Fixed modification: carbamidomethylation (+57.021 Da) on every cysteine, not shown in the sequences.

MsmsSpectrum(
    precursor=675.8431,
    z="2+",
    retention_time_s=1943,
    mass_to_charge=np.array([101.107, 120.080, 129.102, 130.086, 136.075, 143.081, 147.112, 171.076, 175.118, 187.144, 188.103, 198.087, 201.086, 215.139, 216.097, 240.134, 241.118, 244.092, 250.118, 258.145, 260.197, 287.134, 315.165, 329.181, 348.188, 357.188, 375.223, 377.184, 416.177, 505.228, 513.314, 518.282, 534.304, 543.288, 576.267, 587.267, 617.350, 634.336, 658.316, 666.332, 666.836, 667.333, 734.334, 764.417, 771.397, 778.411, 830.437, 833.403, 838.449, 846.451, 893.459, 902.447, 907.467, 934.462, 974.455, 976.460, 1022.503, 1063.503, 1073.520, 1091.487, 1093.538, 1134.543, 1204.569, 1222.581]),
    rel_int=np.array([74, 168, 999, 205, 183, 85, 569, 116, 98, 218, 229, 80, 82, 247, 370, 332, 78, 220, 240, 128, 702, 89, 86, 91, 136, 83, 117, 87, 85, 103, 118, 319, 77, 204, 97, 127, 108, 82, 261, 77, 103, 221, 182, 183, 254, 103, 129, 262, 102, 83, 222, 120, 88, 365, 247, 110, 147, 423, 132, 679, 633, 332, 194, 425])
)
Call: KEAEEFVE(me)DIK
Match confidence: 0.90
Mods: methylation on E8
Molecular formula: C60H95N13O22
Intensity explained: 56%
Bonds covered: 10 of 10
Source protein: YtxH domain-containing protein (CLI71_02475, A0A0H5B1C9)
Residues: 54-64
Protein's organism: Prevotella intermedia
Measured neutral mass: 1349.672 Da
Residues whose order the peaks leave open: none
Annotated peaks: 147.112 -> y1, 260.197 -> y2, 375.223 -> y3, 518.282 -> y4, 617.350 -> y5, 764.417 -> y6, 893.459 -> y7, 1022.503 -> y8, 1093.538 -> y9, 1222.581 -> y10, 258.145 -> b2, 329.181 -> b3, 587.267 -> b5, 734.334 -> b6, 833.403 -> b7, 976.460 -> b8, 1091.487 -> b9, 1204.569 -> b10, 129.102 -> y1-H2O, 130.086 -> y1-NH3, 240.134 -> b2-H2O, 241.118 -> b2-NH3, 101.107 -> a1, 666.836 -> parent-H2O++, 667.333 -> parent-NH3++, 201.086 -> int EA, 505.228 -> int EEFV, 120.080 -> imm. F

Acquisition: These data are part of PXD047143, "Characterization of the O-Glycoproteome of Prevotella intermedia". The biological material was derived from Prevotella intermedia ATCC 25611 = DSM 20706. Enzyme used for proteolysis: trypsin. Acquisition instrument: Orbitrap Fusion Lumos.